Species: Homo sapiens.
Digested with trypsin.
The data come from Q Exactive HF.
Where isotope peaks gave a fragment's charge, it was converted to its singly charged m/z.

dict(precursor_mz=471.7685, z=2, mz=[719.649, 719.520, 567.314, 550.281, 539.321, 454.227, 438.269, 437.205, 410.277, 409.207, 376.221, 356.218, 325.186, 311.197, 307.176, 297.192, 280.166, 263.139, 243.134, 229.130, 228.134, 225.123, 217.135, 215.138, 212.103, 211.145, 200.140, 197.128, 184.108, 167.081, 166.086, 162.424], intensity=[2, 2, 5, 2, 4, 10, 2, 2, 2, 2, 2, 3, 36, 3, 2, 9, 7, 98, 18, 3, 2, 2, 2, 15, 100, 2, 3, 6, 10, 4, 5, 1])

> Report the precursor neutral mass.
941.522 Da. Working: subtract the proton mass 1.00728 from the m/z, then multiply by 2.

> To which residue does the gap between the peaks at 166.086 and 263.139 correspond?
The step is 97.053; proline (P) has residue mass 97.053 and matches it.

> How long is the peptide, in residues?
8 amino acid residues.

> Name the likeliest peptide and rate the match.
- ELIPNIPF (98%)

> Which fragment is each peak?
* 166.086 = y_1
* 184.108 = internal PN-CO
* 200.140 = internal NI-CO
* 211.145 = internal IP
* 212.103 = internal PN
* 215.138 = a_2
* 225.123 = b_2-H2O
* 228.134 = internal NI
* 243.134 = b_2
* 263.139 = y_2
* 325.186 = internal IPN
* 356.218 = b_3
* 376.221 = y_3
* 438.269 = internal LIPN
* 539.321 = a_5
* 550.281 = b_5-NH3
* 567.314 = b_5

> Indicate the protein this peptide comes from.
Pyruvate carboxylase, mitochondrial (PC, P11498), residues 632 to 639.